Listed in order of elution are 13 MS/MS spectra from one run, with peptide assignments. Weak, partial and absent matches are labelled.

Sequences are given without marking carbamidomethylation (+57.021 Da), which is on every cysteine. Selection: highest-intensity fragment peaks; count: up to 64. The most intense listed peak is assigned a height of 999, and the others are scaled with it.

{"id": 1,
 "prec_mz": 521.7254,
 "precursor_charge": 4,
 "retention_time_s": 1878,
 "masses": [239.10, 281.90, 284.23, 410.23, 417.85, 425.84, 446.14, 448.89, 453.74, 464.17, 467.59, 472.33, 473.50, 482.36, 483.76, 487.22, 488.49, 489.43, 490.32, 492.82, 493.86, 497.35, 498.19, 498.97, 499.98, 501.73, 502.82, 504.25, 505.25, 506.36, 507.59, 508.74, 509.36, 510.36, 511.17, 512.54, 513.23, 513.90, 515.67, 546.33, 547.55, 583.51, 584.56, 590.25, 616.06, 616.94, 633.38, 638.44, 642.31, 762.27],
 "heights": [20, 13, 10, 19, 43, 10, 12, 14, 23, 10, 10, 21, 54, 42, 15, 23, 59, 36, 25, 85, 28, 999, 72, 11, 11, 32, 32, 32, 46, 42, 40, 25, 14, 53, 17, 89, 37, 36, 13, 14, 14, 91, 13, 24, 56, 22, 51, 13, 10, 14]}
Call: THS[+79.9663]REQSSQESGEETRR
Match probability: 85%
Alternative assignments: T[+79.9663]HSREQSSQESGEETRR, 15%
Positional isomers that this scan does not fully resolve.
Calculated monoisotopic mass: 2082.8716 Da | Precursor error: +0.4 ppm | Share of listed intensity explained: 11% | Source protein: Secretogranin-1 (Chgb, P16014) | Protein's organism: Mus musculus | Observed mass: 2082.872 Da
Assignments (first sequence): 583.51 y_15-H3PO4+++; 512.54 b_9-H3PO4++; 633.38 y_11++; 482.36 y_8++

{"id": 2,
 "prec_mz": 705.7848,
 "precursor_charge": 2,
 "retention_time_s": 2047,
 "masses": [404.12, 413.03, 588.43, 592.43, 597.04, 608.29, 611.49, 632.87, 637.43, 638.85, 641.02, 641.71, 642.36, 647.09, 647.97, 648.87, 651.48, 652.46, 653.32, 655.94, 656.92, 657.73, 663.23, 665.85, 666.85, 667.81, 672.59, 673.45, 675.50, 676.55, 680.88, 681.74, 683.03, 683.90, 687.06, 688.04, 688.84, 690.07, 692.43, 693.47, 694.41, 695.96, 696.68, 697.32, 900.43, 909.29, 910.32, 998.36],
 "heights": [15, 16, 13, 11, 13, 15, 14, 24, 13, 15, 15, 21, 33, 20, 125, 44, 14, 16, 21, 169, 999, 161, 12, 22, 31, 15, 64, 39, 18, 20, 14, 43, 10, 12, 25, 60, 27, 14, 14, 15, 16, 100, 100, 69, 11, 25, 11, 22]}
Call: HCDSIARS[+79.9663]PCK
Match probability: 70%
Alternative assignments: HCDS[+79.9663]IARSPCK, 20%
Positional isomers that this scan does not fully resolve.
Source protein: Serine/arginine-rich splicing factor 12 (Srsf12, Q8C8K3) | Protein's organism: Mus musculus | Observed mass: 1409.555 Da
Assignments (first sequence): 656.92 prec-H3PO4++; 696.68 prec-H2O++; 909.29 b_8-H3PO4; 998.36 y_8; 900.43 y_8-H3PO4; 910.32 b_8-H3PO4 M+1

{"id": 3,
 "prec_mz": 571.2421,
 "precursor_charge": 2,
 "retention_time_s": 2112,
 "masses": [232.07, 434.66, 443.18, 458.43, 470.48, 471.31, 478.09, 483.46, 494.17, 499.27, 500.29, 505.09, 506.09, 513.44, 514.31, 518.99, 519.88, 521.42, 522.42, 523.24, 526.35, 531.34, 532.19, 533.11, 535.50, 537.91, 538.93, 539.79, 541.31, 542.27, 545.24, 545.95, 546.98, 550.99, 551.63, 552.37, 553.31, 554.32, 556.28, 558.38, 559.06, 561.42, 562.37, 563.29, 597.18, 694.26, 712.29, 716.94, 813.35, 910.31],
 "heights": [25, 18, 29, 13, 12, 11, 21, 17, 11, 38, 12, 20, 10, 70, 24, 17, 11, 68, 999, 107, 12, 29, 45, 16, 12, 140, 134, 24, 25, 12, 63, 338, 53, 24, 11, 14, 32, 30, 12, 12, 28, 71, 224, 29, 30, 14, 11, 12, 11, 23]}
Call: WSRS[+79.9663]PSEGR
Match probability: 95%
Calculated monoisotopic mass: 1140.4713 Da | Precursor error: -1.5 ppm | Share of listed intensity explained: 47% | Source protein: Voltage-dependent P/Q-type calcium channel subunit alpha-1A (Cacna1a, P97445) | Protein's organism: Mus musculus | Observed mass: 1140.470 Da
Assignments: 522.42 prec-H3PO4++; 562.37 prec-H2O++; 545.24 y_5; 499.27 b_4-H3PO4; 597.18 b_4; 232.07 y_2; 910.31 b_7; 478.09 y_8++; 500.29 b_4-H3PO4 M+1

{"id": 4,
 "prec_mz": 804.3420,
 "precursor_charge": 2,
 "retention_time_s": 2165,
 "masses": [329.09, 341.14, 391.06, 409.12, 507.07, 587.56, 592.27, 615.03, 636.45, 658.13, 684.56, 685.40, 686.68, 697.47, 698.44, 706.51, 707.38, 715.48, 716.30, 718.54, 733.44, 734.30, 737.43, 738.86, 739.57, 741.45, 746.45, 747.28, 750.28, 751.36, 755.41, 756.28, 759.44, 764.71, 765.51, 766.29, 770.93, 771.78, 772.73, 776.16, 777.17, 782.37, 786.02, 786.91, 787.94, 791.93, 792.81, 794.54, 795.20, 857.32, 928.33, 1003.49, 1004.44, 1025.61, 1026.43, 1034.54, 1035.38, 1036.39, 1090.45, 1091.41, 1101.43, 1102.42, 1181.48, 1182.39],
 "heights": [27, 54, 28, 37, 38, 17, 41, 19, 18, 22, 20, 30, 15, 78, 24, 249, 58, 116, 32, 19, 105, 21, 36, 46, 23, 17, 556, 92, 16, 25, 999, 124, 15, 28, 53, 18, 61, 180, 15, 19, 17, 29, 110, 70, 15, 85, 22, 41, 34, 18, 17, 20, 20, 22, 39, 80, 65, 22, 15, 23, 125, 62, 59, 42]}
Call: THTS[+79.9663]PPRAPSS[+79.9663]PGR
Match probability: 60%
Alternative assignments: THT[+79.9663]SPPRAPSS[+79.9663]PGR, 15%; THTS[+79.9663]PPRAPS[+79.9663]SPGR, 10%
Positional isomers that this scan does not fully resolve.
Source protein: Hepatic and glial cell adhesion molecule (Hepacam, Q640R3) | Protein's organism: Mus musculus | Observed mass: 1606.669 Da
Assignments (first sequence): 755.41 prec-H3PO4++; 1101.43 y_10; 733.44 y_7-H2O; 1102.42 y_10 M+1; 1181.48 b_11-H3PO4; 1182.39 b_11-H3PO4 M+1; 507.07 b_4; 409.12 b_4-H3PO4; 685.40 y_12++; 329.09 y_3; 751.36 y_7; 1025.61 b_9; 1004.44 y_9; 1003.49 y_10-H3PO4; 857.32 b_7; 759.44 b_7-H3PO4

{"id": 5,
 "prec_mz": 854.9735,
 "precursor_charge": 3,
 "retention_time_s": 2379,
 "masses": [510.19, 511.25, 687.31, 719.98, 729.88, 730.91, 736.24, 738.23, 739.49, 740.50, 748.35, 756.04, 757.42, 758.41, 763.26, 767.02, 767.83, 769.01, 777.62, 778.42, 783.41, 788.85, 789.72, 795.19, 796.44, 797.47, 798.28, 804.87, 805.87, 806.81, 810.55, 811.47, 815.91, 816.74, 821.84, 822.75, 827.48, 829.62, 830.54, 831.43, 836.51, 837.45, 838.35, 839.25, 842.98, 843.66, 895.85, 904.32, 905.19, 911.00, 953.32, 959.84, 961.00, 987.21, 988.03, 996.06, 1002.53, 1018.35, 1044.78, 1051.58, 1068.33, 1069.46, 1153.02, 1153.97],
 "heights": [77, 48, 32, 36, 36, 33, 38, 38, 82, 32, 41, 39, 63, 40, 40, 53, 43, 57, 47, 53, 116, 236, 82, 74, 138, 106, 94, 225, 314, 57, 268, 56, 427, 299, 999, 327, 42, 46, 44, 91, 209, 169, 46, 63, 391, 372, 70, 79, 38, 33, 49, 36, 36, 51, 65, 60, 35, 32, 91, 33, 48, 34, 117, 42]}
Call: EESEDDQNHS[+79.9663]DEDNTEVS[+79.9663]PVK
Match probability: 65%
Alternative assignments: EES[+79.9663]EDDQNHSDEDNTEVS[+79.9663]PVK, 25%
Positional isomers that this scan does not fully resolve.
Source protein: Ras-specific guanine nucleotide-releasing factor 1 (Rasgrf1, P27671) | Protein's organism: Mus musculus | Observed mass: 2561.899 Da
Assignments (first sequence): 805.87 b_13++; 1153.02 y_19++; 1044.78 y_17++; 510.19 y_4; 839.25 y_7; 953.32 y_8; 1068.33 y_9; 738.23 y_6; 1069.46 y_9 M+1

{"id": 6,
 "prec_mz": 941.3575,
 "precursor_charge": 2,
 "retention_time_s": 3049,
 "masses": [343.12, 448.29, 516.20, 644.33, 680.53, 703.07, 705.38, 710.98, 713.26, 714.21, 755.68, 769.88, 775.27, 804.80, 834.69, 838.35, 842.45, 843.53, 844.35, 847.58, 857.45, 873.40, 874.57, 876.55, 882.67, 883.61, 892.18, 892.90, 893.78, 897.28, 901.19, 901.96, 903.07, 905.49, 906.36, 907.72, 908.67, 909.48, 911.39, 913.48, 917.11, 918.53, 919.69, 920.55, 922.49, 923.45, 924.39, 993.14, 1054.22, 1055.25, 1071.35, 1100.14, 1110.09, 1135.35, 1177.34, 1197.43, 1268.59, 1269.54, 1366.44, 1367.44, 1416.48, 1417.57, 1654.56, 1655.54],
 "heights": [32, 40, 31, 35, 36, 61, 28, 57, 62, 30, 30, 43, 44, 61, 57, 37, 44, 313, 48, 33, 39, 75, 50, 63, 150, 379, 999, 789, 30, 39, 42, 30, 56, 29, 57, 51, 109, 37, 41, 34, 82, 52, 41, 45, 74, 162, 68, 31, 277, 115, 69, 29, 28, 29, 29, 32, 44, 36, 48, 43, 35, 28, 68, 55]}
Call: ICLEAGS[+79.9663]PTGSGDQS[+79.9663]SR
Match probability: 40%
Alternative assignments: ICLEAGS[+79.9663]PTGSGDQSS[+79.9663]R, 40%; ICLEAGS[+79.9663]PTGS[+79.9663]GDQSSR, 20%
Positional isomers that this scan does not fully resolve.
Source protein: APC membrane recruitment protein 2 (Amer2, Q8CCJ4) | Protein's organism: Mus musculus | Observed mass: 1880.700 Da
Assignments (first sequence): 892.18 prec-H3PO4++; 1054.22 y_10-NH3; 1055.25 y_10-NH3 M+1; 908.67 b_8; 873.40 y_8; 1071.35 y_10; 876.55 y_9-H3PO4; 713.26 b_7-H3PO4; 874.57 y_8 M+1; 1366.44 y_13; 775.27 y_8-H3PO4; 1268.59 y_13-H3PO4; 1367.44 y_13 M+1; 911.39 b_9-H3PO4; 909.48 b_8 M+1; 1269.54 y_13-H3PO4 M+1; 644.33 b_6; 1197.43 y_12-H3PO4; 516.20 b_4; 714.21 b_7-H3PO4 M+1

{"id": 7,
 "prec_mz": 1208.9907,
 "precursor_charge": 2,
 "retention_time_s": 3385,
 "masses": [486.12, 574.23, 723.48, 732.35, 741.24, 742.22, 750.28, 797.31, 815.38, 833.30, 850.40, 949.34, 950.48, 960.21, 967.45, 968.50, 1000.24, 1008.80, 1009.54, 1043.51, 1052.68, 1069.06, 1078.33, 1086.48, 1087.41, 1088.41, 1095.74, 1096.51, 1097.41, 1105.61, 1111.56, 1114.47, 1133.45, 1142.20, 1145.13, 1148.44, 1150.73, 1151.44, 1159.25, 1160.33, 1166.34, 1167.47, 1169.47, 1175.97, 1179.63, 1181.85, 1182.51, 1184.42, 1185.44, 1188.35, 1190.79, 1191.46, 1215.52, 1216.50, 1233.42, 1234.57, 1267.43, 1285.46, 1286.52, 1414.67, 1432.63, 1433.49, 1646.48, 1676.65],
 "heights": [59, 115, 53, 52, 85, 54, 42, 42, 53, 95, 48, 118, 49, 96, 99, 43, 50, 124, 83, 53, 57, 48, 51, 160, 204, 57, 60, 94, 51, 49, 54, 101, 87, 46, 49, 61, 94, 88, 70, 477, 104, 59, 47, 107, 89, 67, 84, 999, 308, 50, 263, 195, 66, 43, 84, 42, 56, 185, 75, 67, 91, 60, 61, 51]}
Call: EPSSPGTDDVFTPGSSDS[+79.9663]PSSQR
Match probability: 85%
Calculated monoisotopic mass: 2415.9704 Da | Precursor error: -1.5 ppm | Share of listed intensity explained: 56% | Source protein: Sodium/hydrogen exchanger 1 (Slc9a1, Q61165) | Protein's organism: Mus musculus | Observed mass: 2415.967 Da
Assignments: 1184.42 y_11; 1160.33 prec-H3PO4++; 1185.44 y_11 M+1; 1087.41 y_10; 1285.46 y_12; 1086.48 y_11-H3PO4; 1008.80 y_19++; 574.23 y_5; 1166.34 y_11-H2O; 1114.47 b_11-H2O; 967.45 b_10-H2O; 960.21 y_18++ or y_19-H3PO4++; 1432.63 y_13; 741.24 y_6; 1233.42 b_12; 1286.52 y_12 M+1; 1414.67 y_13-H2O; 1215.52 b_12-H2O; 1088.41 y_10 M+1; 1267.43 y_12-H2O; 1676.65 b_17; 968.50 b_10-H2O M+1; 1234.57 b_12 M+1

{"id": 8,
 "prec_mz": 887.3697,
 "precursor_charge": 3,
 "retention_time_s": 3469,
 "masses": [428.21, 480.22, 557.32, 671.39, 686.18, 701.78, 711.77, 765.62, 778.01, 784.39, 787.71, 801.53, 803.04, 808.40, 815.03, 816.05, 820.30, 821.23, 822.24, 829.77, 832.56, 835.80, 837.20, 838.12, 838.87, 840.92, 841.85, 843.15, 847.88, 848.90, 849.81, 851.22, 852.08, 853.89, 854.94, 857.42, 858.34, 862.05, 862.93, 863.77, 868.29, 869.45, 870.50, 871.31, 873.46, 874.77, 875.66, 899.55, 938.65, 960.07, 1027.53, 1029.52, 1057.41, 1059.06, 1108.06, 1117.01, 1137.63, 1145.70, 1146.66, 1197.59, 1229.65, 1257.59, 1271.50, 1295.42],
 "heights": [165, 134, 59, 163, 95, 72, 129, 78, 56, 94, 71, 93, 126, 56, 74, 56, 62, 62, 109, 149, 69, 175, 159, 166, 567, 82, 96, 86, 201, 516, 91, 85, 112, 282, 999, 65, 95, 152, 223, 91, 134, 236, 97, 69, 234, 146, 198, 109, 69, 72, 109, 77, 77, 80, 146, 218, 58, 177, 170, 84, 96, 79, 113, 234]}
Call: EKS[+79.9663]SDDTTDAQMDEQDLNEPLAK
Match probability: 40%
Alternative assignments: EKSS[+79.9663]DDTTDAQMDEQDLNEPLAK, 40%; EKSSDDT[+79.9663]TDAQMDEQDLNEPLAK, 15%; EKSSDDTT[+79.9663]DAQMDEQDLNEPLAK, 5%
Positional isomers that this scan does not fully resolve.
Source protein: Sarcolemmal membrane-associated protein (Slmap, Q3URD3) | Protein's organism: Mus musculus | Observed mass: 2659.087 Da
Assignments (first sequence): 854.94 prec-H3PO4+++; 1117.01 b_19++; 428.21 y_4; 671.39 y_6; 1108.06 b_19-H2O++; 1271.50 y_11; 899.55 y_8; 1027.53 y_9; 784.39 y_7; 801.53 y_14++; 843.15 b_7; 701.78 y_12++; 960.07 y_17++; 832.56 b_15-H3PO4++; 557.32 y_5; 808.40 b_14-H2O++

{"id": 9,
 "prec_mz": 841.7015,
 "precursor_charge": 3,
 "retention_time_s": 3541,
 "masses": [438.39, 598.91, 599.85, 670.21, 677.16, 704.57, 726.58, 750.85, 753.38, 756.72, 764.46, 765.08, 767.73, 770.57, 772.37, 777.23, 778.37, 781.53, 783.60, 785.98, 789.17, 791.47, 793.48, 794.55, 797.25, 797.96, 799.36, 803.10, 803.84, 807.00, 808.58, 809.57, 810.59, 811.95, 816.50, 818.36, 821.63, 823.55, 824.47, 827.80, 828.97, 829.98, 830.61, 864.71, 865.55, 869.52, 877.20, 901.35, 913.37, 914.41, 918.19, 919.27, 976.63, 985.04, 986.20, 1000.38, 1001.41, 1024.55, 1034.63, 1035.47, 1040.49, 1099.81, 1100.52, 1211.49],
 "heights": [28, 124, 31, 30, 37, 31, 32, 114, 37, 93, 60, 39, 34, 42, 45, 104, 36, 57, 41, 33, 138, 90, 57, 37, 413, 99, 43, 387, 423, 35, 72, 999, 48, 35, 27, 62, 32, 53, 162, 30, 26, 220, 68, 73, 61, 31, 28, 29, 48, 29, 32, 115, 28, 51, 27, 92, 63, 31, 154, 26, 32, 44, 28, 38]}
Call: EPTKPLES[+79.9663]PTS[+79.9663]PVSNETTSSFK
Match probability: 65%
Alternative assignments: EPTKPLESPT[+79.9663]S[+79.9663]PVSNETTSSFK, 10%; EPTKPLES[+79.9663]PT[+79.9663]SPVSNETTSSFK, 10%
Positional isomers that this scan does not fully resolve.
Source protein: A-kinase anchor protein 12 (Akap12, Q9WTQ5) | Protein's organism: Mus musculus | Observed mass: 2522.083 Da
Assignments (first sequence): 797.25 b_14-H2O++ or b_14-NH3++; 1034.63 y_18++; 598.91 y_11++; 777.23 b_7-H2O; 756.72 b_14-H3PO4++; 1000.38 y_9; 1001.41 y_9 M+1; 913.37 y_8; 799.36 y_7; 670.21 y_6; 914.41 y_8 M+1

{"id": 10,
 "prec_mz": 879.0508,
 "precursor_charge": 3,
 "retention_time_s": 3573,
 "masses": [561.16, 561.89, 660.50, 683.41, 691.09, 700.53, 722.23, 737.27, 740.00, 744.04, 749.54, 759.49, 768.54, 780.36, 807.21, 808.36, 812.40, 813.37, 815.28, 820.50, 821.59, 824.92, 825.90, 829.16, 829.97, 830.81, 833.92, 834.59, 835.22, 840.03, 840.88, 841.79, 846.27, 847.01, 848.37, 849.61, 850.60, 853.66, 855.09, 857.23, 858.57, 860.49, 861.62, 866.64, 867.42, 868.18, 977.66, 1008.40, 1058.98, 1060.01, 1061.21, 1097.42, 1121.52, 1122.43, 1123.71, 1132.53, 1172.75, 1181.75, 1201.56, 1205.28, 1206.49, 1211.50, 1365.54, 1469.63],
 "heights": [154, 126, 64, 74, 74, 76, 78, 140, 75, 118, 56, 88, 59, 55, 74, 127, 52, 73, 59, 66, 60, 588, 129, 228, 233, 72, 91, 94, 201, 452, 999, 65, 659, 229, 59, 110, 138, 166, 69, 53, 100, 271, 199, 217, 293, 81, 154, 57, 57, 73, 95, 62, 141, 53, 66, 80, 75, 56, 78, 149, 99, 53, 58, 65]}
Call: QSLGES[+79.9663]PRTLS[+79.9663]PTPSAEGYQDVR
Match probability: 50%
Alternative assignments: QS[+79.9663]LGESPRTLS[+79.9663]PTPSAEGYQDVR, 15%; QSLGES[+79.9663]PRTLSPT[+79.9663]PSAEGYQDVR, 15%
Positional isomers that this scan does not fully resolve.
Observed mass: 2634.131 Da
Assignments (first sequence): 840.88 b_15-H2O++; 846.27 prec-H3PO4+++; 866.64 y_7; 977.66 y_17++; 1205.28 y_22-H3PO4++; 1121.52 y_10; 737.27 y_6; 744.04 y_13++; 1061.21 y_18++; 1132.53 b_21-H3PO4++ or b_10-NH3; 1060.01 b_19++; 1469.63 y_13-NH3; 660.50 y_12++; 848.37 y_7-H2O; 1122.43 y_10 M+1

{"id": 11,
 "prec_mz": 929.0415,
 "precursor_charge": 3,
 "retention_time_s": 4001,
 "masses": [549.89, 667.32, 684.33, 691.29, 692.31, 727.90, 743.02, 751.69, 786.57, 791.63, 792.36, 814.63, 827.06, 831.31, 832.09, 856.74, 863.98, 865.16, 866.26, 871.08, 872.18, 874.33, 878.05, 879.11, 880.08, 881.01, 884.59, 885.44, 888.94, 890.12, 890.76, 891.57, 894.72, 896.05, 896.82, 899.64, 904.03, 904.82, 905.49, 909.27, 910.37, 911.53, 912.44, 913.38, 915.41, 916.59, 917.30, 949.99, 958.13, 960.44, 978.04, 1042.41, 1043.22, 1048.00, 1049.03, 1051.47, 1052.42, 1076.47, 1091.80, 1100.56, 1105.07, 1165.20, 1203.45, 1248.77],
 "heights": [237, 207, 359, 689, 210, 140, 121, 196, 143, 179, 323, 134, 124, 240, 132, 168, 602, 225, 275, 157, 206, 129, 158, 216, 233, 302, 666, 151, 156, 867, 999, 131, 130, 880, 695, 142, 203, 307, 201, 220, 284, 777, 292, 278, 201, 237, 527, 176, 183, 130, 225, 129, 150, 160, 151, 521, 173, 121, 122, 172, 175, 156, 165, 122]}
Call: QSQIQVFEDGADT[+79.9663]TS[+79.9663]PETPDSSASK
Match probability: 40%
Alternative assignments: QSQIQVFEDGADTT[+79.9663]S[+79.9663]PETPDSSASK, 20%; QSQIQVFEDGADTTS[+79.9663]PET[+79.9663]PDSSASK, 15%
Positional isomers that this scan does not fully resolve.
Observed mass: 2784.103 Da
Assignments (first sequence): 896.05 prec-H3PO4+++; 691.29 y_7; 884.59 b_15++; 1051.47 y_19++; 684.33 b_6; 792.36 y_8; 831.31 b_7; 978.04 y_18++; 692.31 y_7 M+1; 667.32 b_6-NH3; 1105.07 b_20-H3PO4++; 1203.45 b_11; 1165.20 y_21++; 960.44 b_8

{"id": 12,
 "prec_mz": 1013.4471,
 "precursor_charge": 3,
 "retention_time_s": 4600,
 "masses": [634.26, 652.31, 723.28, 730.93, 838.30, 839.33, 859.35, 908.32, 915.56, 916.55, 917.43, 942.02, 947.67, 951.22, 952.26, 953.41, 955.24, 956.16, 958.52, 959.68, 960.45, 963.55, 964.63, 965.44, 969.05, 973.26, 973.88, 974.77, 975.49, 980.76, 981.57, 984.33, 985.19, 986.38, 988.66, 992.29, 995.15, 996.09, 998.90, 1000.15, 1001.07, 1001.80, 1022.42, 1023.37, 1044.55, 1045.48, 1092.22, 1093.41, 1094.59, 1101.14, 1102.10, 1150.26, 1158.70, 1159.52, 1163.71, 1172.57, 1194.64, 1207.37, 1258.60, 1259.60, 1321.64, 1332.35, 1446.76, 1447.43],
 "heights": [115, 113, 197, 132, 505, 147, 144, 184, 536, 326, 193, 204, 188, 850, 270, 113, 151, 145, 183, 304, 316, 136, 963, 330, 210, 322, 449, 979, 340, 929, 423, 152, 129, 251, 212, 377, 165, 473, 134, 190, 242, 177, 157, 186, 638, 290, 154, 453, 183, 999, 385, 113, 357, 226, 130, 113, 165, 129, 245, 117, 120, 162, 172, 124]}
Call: KSEPSS[+79.9663]PDHGSSAIEQDLAALDAEM[+15.9949]TQK
Match probability: 60%
Alternative assignments: KSEPS[+79.9663]SPDHGSSAIEQDLAALDAEM[+15.9949]TQK, 20%; KSEPSSPDHGSS[+79.9663]AIEQDLAALDAEM[+15.9949]TQK, 5%; KS[+79.9663]EPSSPDHGSSAIEQDLAALDAEM[+15.9949]TQK, 5%
Positional isomers that this scan does not fully resolve.
Observed mass: 3037.319 Da
Assignments (first sequence): 1101.14 b_21++; 980.76 prec-H3PO4+++; 951.22 y_8; 1044.55 b_20++; 838.30 y_7; 1093.41 y_10; 973.88 b_18++; 1158.70 b_22++; 952.26 y_8 M+1; 1258.60 b_24++; 969.05 y_18++; 723.28 y_6; 908.32 b_8; 1094.59 y_10 M+1; 1446.76 b_27++ or y_27-H2O++; 1332.35 b_25++; 1022.42 y_9; 839.33 y_7 M+1; 859.35 b_16++; 730.93 b_14++; 1321.64 y_12; 634.26 y_5-H2O; 652.31 y_5

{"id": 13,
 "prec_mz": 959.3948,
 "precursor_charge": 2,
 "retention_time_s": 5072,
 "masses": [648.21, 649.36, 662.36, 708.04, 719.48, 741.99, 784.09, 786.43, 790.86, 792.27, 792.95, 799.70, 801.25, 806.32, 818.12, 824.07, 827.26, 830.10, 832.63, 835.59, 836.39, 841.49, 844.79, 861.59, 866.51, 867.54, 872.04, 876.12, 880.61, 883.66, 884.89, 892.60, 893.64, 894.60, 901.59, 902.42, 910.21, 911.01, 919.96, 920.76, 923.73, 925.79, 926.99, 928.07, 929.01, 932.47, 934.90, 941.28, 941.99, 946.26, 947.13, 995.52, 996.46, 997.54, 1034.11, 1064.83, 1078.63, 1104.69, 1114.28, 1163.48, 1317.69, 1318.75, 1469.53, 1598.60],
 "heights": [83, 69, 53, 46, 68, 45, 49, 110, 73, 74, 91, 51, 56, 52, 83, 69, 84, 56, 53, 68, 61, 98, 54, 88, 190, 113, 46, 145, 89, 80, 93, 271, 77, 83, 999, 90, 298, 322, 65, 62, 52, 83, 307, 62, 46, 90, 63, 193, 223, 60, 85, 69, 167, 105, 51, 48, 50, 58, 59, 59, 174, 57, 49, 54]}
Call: SATSSS[+79.9663]PGS[+79.9663]PLHSLETSL
Match probability: 50%
Alternative assignments: SATSSS[+79.9663]PGS[+79.9663]PIHSLETSL, 15%; SATS[+79.9663]SSPGS[+79.9663]PIHSLETSL, 10%; SATSS[+79.9663]SPGS[+79.9663]PIHSLETSL, 10%
Observed mass: 1916.775 Da
Assignments (first sequence): 1317.69 y_12; 996.46 y_9; 786.43 y_7; 997.54 y_9 M+1; 880.61 y_16++; 1163.48 y_10; 1114.28 b_11-H2O; 1318.75 y_12 M+1; 830.10 y_15++; 1598.60 b_15; 1469.53 b_14

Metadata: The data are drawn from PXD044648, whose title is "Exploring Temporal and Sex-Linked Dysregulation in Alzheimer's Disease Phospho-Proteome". Sample species: Mus musculus. Hippocampus lysed in 2% SDS with protease/phosphatase inhibitors, FASP digestion with LysC/trypsin, C18 desalting, TiO2 phosphopeptide enrichment; 300 ng injected, randomized; NanoAcquity UPLC with Orbitrap Elite LC-MS/MS. Sample details: material: hippocampus; time: 9 months of age; extract: TiO2-enriched phosphopeptides. The protease here was trypsin. MS instrument: LTQ Orbitrap Elite | fragmentation: CID. Fragment m/z values are accurate only to about 0.5.